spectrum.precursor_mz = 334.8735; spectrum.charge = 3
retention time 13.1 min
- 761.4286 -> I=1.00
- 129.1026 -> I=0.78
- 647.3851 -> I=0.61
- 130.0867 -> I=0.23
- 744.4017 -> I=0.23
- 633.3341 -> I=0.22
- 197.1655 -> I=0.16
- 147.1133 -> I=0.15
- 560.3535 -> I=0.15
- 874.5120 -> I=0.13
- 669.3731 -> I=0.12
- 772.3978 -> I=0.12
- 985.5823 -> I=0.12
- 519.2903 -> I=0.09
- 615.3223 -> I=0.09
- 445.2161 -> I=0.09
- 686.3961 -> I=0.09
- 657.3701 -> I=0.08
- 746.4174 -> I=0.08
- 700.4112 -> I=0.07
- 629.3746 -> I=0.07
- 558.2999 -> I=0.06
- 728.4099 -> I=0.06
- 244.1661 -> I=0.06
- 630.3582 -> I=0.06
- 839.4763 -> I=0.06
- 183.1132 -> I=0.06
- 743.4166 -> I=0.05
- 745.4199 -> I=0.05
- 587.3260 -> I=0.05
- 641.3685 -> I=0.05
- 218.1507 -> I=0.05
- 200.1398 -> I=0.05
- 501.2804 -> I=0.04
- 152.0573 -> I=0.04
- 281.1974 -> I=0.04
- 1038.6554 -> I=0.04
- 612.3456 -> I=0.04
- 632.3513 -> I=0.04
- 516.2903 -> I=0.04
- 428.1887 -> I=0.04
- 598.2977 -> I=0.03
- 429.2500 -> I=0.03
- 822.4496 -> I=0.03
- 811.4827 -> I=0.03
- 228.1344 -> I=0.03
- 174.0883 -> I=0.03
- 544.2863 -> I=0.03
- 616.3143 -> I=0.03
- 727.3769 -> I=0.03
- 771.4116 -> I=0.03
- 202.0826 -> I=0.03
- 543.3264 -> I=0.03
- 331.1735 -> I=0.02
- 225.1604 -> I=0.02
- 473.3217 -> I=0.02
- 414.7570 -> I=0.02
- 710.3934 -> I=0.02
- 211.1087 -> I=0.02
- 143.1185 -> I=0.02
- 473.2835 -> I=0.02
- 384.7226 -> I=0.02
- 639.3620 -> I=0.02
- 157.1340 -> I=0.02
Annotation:
mz,ion
761.4286,y7
129.1026,y1-18
647.3851,y6
130.0867,y1-17
744.4017,y7-17
147.1133,y1
560.3535,y5
874.5120,y8
669.3731,b6-17
445.2161,int NSSR
686.3961,b6
629.3746,y6-18
630.3582,y6-17
839.4763,b8-17
743.4166,y7-18
218.1507,y2
200.1398,y2-18
429.2500,y8-17^2
228.1344,int IN
174.0883,int NS-28
202.0826,int NS
543.3264,y5-17
331.1735,int SSR
225.1604,b2-17
473.3217,y4
384.7226,b7-17^2
Assignment: KINSSRVAK
Confidence: 99%
Precursor error: +0.5 ppm | Bond coverage: 8 of 8 | Precursor neutral mass: 1001.599 Da | Residues the ladder does not order: none

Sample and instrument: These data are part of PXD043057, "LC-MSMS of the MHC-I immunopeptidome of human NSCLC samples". The sample was prepared from Homo sapiens. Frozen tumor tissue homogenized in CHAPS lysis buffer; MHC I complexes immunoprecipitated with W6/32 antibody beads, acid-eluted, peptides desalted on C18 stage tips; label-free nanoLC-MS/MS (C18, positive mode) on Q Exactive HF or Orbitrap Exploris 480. Experimental condition: material: lung tumor tissue; clinical group: non-small cell lung carcinoma; extract: MHC class I immunoprecipitation (W6/32), eluted peptides. Was there a digestion step? No, the peptides were measured without protease treatment.